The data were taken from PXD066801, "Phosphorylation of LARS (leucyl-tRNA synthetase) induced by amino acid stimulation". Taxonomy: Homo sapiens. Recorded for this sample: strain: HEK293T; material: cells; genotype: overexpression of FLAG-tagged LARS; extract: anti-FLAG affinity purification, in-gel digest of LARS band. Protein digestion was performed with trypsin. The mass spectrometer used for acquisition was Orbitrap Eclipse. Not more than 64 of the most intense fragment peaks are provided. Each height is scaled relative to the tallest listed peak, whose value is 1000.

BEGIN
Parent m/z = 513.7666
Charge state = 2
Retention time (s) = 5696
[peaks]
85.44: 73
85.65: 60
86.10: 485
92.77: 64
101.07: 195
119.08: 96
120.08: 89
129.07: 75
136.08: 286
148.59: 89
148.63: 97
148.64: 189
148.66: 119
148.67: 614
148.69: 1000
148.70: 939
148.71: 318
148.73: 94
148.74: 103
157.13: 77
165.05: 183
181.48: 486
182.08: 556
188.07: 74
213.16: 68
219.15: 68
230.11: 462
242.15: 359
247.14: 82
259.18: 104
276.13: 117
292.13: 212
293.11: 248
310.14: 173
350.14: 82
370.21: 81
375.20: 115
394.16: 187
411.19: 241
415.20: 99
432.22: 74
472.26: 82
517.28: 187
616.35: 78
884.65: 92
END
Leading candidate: GAIQFVTQY
Confidence: very high
Lower-ranked matches: none found
Calculated mass: 1025.5182 Da; Error: +0.4 ppm; Source protein: Protein transport protein Sec23A (SEC23A, Q15436); Cleavage: one end was not made by the enzyme; Residues whose order the peaks leave open: G1-A2
Annotation: 182.08 -> y1 | 310.14 -> y2 | 411.19 -> y3 | 129.07 -> b2 | 242.15 -> b3 | 370.21 -> b4 | 517.28 -> b5 | 616.35 -> b6 | 292.13 -> y2-H2O | 293.11 -> y2-NH3 | 394.16 -> y3-NH3 | 101.07 -> a2 | 86.10 -> imm(L/I) | 120.08 -> imm(F) | 136.08 -> imm(Y)